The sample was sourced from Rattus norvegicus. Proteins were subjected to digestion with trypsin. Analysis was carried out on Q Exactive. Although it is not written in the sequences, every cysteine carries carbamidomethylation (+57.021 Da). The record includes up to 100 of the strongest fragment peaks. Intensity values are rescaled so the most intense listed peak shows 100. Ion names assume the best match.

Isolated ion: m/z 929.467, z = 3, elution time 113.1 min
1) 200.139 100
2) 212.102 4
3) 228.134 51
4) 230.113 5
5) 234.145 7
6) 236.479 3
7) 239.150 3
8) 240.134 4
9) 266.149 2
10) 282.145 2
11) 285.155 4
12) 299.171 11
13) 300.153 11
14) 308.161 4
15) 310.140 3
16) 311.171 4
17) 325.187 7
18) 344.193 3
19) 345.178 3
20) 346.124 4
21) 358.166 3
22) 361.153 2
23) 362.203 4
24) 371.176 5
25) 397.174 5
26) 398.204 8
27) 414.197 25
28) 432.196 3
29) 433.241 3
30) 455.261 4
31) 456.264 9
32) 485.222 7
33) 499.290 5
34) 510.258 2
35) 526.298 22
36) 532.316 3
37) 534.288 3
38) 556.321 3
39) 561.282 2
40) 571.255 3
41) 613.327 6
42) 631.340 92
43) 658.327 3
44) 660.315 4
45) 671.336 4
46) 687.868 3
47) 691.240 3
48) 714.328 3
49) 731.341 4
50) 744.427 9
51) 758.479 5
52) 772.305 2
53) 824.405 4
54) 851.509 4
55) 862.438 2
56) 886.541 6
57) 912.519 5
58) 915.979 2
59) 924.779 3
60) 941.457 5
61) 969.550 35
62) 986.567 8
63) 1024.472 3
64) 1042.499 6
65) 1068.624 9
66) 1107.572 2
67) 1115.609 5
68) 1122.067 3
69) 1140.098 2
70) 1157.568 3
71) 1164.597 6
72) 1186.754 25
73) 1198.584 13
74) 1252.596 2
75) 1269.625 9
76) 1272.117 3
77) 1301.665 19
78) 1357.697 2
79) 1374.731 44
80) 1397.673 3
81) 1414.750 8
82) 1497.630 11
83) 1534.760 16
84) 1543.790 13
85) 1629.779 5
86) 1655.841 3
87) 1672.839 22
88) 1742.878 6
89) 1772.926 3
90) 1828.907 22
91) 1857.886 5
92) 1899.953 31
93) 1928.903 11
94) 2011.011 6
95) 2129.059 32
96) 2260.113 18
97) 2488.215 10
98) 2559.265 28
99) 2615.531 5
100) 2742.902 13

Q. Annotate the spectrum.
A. 234.145 (y2+), 362.203 (y3+), 433.241 (y4+), 534.288 (y5+), 631.340 (y6+), 744.427 (y7+), 986.567 (y9+), 1115.609 (y10+), 1301.665 (y12+), 1414.750 (y13+), 1543.790 (y14+), 1672.839 (y15+), 1828.907 (y17+), 1899.953 (y18+), 2129.059 (y20+), 2260.113 (y21+), 2488.215 (y23+), 2559.265 (y24+), 228.134 (b2+), 299.171 (b3+), 414.197 (b4+), 658.327 (b6+), 344.193 (y3-H2O+), 345.178 (y3-NH3+), 613.327 (y6-H2O+), 2011.011 (y19-NH3+), 282.145 (b3-NH3+), 397.174 (b4-NH3+), 510.258 (b5-NH3+), 200.139 (a2+), 212.102 (internal TQ-H2O), 230.113 (internal TQ), 300.153 (internal IAD), 361.153 (internal MTQ), 398.204 (internal PTAQ), 526.298 (internal PTAQK)

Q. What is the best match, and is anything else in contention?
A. NIADLMTQAGVEELDAENKIPTAQKS (prob. 0.99)